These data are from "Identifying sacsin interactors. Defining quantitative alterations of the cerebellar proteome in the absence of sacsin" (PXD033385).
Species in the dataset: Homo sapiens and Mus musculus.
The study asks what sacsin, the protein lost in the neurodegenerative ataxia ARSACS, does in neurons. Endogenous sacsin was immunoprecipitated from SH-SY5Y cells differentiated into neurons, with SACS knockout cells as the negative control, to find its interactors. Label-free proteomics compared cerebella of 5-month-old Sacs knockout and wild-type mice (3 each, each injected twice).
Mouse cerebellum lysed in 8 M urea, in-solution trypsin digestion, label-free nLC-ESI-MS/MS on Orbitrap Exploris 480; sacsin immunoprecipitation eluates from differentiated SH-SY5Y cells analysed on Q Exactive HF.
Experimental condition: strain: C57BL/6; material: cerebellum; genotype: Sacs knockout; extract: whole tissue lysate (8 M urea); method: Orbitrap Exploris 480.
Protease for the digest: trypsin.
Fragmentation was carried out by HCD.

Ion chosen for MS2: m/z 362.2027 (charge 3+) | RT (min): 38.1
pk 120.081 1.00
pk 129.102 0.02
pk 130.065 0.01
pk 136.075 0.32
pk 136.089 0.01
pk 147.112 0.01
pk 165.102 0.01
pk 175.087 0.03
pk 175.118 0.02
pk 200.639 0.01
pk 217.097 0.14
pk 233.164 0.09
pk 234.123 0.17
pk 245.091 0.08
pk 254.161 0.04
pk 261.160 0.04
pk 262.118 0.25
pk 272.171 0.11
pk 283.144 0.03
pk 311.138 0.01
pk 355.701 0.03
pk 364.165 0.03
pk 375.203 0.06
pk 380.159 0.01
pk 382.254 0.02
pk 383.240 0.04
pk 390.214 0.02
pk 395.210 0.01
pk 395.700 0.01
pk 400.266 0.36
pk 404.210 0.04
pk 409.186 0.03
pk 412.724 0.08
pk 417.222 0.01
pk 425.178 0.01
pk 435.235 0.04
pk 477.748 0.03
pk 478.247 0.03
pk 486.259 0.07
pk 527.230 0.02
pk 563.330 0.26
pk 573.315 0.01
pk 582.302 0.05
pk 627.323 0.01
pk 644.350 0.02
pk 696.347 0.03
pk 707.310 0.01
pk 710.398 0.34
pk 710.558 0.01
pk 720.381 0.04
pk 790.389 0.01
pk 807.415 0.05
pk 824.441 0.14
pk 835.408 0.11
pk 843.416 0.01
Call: IFNFYPRK (almost certain, 99%)
Modifications: none | Theoretical neutral mass: 1083.5866 Da | Precursor error: -0.3 ppm | Bond coverage: 6 of 7 | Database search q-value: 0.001 | Measured neutral mass: 1083.586 Da
Assigned peaks:
  120.081 imm F
  400.266 y3
  710.398 y5
  136.075 imm Y
  563.330 y4
  262.118 int FN
  234.123 int FN-CO
  824.441 y6
  233.164 a2
  412.724 y6++
  486.259 y7++
  375.203 b3
  807.415 y6-NH3
  261.160 b2
  383.240 y3-NH3
  254.161 int PR
  404.210 y6-NH3++
  283.144 int FY-CO
  409.186 int FNF
  355.701 y5++
  478.247 y7-NH3++ isotope
  477.748 y7-NH3++
  382.254 y3-H2O
  129.102 y1-H2O
  147.112 y1
  200.639 y3++
  311.138 int FY
  417.222 int YPR